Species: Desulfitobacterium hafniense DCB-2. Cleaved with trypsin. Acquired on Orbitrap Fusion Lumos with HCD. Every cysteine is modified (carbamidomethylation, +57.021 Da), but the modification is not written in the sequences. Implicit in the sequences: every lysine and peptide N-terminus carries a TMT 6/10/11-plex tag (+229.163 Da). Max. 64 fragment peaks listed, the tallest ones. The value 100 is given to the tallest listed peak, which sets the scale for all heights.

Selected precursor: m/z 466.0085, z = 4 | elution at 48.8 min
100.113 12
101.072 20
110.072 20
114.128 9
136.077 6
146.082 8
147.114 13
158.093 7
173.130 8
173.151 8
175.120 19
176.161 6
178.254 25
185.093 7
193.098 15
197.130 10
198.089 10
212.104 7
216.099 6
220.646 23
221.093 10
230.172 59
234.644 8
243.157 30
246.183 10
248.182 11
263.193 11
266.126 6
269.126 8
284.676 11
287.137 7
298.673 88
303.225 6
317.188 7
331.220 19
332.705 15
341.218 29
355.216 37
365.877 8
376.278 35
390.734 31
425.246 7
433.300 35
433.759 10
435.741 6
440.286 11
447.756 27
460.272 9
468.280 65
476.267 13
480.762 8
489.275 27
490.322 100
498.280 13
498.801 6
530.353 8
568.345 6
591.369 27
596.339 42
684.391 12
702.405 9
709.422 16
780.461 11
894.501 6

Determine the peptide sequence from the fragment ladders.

Precursor m/z 466.0085 at 4+ works out to 1860.005 Da neutral mass.

y ladder (C-terminus first), start = water + proton (19.018):
y1 376.278: +357.260 = K(+229.16)
y2 433.300: +57.022 = G
y3 490.322: +57.022 = G
y4 591.369: +101.047 = T
Interval from the last y ion to the full peptide (MH+): 1269.64 = a gap, left open

b ions, from the N-terminus, starting at a proton (1.007):
b1 331.220: +330.213 = T with the terminal +229.16
b2 468.280: +137.060 = H
b3 596.339: +128.059 = Q
b4 709.422: +113.083 = L/I
b5 780.461: +71.039 = A
b6 894.501: +114.040 = N

Joining the ladders at b 894.501 and y 591.369: 376.15 = a gap, left open

That gives THQLAN<gap 376.15>TGGK; these steps do not settle the rest. Read L as L or I.

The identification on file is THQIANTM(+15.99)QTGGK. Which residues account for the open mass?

376.15 = TM(+15.99)Q (calculated 376.142)
The peptide's calculated mass is 1859.993 Da.

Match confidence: 99%
Identified fragments: immonium Q at 101.072, immonium H at 110.072, int NT-H2O at 198.089, int NT at 216.099, cleaved tag at 230.172, b(2)^2 at 234.644, int HQ at 266.126, int ANT-H2O at 269.126, int ANT at 287.137, b(3)^2 at 298.673, a(1) at 303.225, b(1) at 331.220, b(4)^2 at 355.216, y(1) at 376.278, b(5)^2 at 390.734, y(2) at 433.300, a(2) at 440.286, b(6)^2 at 447.756, b(2) at 468.280, b(7)-H2O^2 at 489.275, y(3) at 490.322, b(7)^2 at 498.280, a(3) at 568.345, y(4) at 591.369, b(3) at 596.339, y(5)-NH3 at 702.405, b(4) at 709.422, b(5) at 780.461, b(6) at 894.501